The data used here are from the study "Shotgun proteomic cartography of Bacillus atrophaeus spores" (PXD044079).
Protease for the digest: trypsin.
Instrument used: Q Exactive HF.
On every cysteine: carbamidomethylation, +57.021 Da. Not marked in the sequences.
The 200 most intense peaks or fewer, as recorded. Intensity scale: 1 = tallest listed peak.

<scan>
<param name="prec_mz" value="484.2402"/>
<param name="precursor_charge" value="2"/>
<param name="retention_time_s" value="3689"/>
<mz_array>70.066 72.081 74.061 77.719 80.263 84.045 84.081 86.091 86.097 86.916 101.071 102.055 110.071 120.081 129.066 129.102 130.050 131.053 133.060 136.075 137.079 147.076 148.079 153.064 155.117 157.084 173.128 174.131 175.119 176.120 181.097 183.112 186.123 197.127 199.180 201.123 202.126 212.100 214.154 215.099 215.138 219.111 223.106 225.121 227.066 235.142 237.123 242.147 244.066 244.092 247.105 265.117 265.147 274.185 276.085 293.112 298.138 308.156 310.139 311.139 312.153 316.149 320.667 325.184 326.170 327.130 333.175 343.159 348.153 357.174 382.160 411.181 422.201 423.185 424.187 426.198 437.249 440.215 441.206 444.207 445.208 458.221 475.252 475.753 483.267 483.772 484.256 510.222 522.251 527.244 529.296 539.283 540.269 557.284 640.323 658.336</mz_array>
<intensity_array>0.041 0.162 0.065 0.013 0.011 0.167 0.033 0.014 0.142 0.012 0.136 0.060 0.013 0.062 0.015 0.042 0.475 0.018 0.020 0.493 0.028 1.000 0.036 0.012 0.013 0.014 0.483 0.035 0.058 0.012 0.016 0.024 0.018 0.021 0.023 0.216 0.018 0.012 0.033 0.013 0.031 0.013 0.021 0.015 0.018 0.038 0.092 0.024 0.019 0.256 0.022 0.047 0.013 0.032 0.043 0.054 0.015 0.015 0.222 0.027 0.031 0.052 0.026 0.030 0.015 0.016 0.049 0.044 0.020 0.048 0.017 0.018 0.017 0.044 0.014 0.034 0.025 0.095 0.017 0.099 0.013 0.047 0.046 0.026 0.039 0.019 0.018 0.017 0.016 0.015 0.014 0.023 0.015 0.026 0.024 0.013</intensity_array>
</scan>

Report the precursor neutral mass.
966.466 Da; that is (m/z − 1.00728) times 2.

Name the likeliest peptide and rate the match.
TVDQITYQ (high, 99%)

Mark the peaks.
147.076 y1, 310.139 y2, 411.181 y3, 201.123 b2, 316.149 b3, 444.207 b4, 557.284 b5, 658.336 b6, 129.066 y1-H2O, 130.050 y1-NH3, 293.112 y2-NH3, 183.112 b2-H2O, 298.138 b3-H2O, 426.198 b4-H2O, 539.283 b5-H2O, 540.269 b5-NH3, 640.323 b6-H2O, 74.061 a1, 173.128 a2, 529.296 a5, 197.127 IT-H2O internal, 214.154 QI-CO internal, 215.099 VD internal, 215.138 IT internal, 237.123 TY-CO internal, 242.147 QI internal, 244.092 DQ internal, 247.105 TY-H2O internal, 265.117 TY internal, 343.159 VDQ internal, 357.174 DQI internal, 458.221 DQIT internal, 72.081 immonium V, 84.045 immonium Q-NH3, 86.097 immonium L/I, 101.071 immonium Q, 136.075 immonium Y, 131.053 y1-NH3 13C, 137.079 immonium Y 13C, 148.079 y1 13C, 174.131 a2 13C, 202.126 b2 13C, 311.139 y2 13C, 445.208 b4 13C

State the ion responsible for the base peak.
The peak at m/z 147.076 is y1: the last residue (Q), charge 1+.